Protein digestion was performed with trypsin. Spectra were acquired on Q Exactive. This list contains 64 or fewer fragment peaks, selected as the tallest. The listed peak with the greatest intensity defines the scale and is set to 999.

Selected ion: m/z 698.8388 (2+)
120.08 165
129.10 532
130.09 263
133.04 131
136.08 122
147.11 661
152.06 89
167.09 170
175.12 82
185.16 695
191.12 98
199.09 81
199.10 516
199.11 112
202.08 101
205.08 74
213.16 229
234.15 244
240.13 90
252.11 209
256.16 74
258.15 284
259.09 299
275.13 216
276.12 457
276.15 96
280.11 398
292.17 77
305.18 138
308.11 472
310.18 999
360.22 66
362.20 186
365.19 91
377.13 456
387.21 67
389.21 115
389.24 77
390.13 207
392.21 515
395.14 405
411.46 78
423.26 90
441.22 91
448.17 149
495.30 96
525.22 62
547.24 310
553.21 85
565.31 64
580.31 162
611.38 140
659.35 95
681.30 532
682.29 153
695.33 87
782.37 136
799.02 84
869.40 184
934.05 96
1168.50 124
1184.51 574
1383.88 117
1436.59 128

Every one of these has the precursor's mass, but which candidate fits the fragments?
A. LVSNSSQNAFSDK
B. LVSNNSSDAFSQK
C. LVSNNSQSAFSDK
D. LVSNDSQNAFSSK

Result: B, LVSNNSSDAFSQK.

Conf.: 0.99
Peak assignments: y_1 147.11 | y_3 362.20 | y_5 580.31 | y_6 695.33 | y_7 782.37 | y_8 869.40 | y_11 1184.51 | b_2 213.16 | y_1-H2O 129.10 | y_1-NH3 130.09 | y_2-NH3 258.15 | a_2 185.16 | F immonium 120.08